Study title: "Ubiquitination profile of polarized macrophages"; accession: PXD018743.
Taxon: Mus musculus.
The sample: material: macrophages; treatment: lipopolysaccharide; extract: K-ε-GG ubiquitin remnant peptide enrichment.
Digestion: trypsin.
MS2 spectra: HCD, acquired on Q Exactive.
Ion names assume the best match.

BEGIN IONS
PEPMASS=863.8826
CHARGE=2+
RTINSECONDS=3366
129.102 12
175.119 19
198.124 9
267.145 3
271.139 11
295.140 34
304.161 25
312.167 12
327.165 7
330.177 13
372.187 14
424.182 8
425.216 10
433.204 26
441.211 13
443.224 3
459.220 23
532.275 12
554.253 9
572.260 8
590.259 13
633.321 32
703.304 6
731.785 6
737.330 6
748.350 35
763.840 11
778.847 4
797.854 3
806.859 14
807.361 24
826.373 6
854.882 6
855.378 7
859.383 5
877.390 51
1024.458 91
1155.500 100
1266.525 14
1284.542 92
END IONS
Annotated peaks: 175.12 y1, 304.16 y2, 312.17 int(SK[GG]-18), 330.18 int(SK[GG]), 372.19 int(K[GG]E), 425.22 b3-18, 433.20 y3, 441.21 int(SK[GG]E-18), 443.22 b3, 459.22 int(SK[GG]E), 532.28 y4, 554.25 b4-18, 590.26 int(SK[GG]EM), 633.32 y5, 703.30 b5, 748.35 y6, 763.84 y11^2+, 807.36 y12^2+, 854.88 parent-18^2+, 855.38 parent-18^2+ 13C, 859.38 y7-18, 877.39 y7, 1024.46 y8, 1155.50 y9, 1266.53 y10-18, 1284.54 y10
Candidates, best first:
* [Acetyl]-ASK[GG]EMFEDTVEER [99%]
Mods: acetylation on the N-terminus and a diglycine remnant of ubiquitin on K3 | Calculated monoisotopic mass: 1725.7516 Da | Protein match: Histone-binding protein RBBP7 (Rbbp7, Q60973) | Location: 2-14 | Taxon: Mus musculus